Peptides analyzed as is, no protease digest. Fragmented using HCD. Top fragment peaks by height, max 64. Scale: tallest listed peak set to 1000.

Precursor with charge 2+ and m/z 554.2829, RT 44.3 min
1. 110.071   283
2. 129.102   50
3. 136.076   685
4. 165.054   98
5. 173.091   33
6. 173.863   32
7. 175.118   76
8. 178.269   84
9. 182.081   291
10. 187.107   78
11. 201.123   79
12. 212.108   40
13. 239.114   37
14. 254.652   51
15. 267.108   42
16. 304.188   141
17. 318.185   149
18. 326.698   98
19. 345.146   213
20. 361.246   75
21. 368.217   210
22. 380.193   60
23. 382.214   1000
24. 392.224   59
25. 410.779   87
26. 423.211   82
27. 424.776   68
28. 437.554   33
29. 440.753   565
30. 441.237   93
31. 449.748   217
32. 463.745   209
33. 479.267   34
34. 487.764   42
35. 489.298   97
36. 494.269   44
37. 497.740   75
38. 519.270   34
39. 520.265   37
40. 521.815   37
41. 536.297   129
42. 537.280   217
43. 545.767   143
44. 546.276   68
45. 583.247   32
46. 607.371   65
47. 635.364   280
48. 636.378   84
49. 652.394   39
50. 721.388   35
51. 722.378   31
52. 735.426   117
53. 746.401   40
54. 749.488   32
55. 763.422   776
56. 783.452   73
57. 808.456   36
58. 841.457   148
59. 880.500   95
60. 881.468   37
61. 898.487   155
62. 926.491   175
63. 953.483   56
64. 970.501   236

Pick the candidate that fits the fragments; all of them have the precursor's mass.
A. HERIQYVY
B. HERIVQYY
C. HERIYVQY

Option B, HERIVQYY. In terms of matched b and y ions, the counts are 8 for A, 13 for B and 8 for C.

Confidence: confident
Fragment annotation:
m/z 110.07: imm(H)
m/z 136.08: imm(Y)
m/z 182.08: y1
m/z 239.11: a2
m/z 267.11: b2
m/z 318.19: b5 2+
m/z 345.15: y2
m/z 382.21: b6 2+
m/z 423.21: b3
m/z 463.75: b7 2+
m/z 519.27: b4-NH3
m/z 536.30: b4
m/z 545.77: p-NH3 2+
m/z 607.37: a5
m/z 635.36: b5
m/z 735.43: a6
m/z 746.40: b6-NH3
m/z 763.42: b6
m/z 841.46: y6
m/z 898.49: a7
m/z 926.49: b7
m/z 953.48: y7-NH3
m/z 970.50: y7